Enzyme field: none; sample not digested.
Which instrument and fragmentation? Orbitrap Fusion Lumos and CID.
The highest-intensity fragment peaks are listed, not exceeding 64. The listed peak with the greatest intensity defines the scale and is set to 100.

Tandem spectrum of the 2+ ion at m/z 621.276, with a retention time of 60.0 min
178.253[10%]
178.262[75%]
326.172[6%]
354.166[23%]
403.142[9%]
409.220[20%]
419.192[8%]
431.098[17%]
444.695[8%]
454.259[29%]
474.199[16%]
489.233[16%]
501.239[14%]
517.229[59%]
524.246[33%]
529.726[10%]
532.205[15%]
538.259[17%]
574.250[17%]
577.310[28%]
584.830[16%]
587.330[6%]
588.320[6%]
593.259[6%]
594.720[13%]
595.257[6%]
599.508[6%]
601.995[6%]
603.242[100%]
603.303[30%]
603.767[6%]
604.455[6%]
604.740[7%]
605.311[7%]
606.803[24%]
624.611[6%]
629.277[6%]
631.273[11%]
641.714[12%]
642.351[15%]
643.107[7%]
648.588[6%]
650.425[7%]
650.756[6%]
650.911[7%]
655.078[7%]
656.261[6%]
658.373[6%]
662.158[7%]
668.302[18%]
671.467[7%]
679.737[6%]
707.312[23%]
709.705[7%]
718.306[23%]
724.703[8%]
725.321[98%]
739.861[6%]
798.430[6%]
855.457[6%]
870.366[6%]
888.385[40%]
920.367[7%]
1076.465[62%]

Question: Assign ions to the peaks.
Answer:
a3	326.172
b3	354.166
y3	409.220
y8++	444.695
a4	489.233
y9++	501.239
b4	517.229
y4	524.246
b10-H2O++	529.726
b5	574.250
b6	631.273
y6	668.302
y7-H2O	707.312
b7	718.306
y7	725.321
y8-H2O	870.366
y8	888.385
b9	920.367
b10	1076.465

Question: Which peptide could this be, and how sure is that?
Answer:
- [Gln->pyro-Glu]-QEIYGGSDSRF [99%]

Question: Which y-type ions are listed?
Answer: y3, y4, y6, y7, y8 and y9.

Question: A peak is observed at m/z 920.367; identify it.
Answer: Ion: b9. m/z: 920.367. Corresponds to the first 9 residues (QEIYGGSDS), charge 1+.

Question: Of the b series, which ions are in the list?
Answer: b3, b4, b5, b6, b7, b9 and b10.

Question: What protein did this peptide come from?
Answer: Splicing factor 3B subunit 1 (SF3B1, O75533), residues 41 to 51.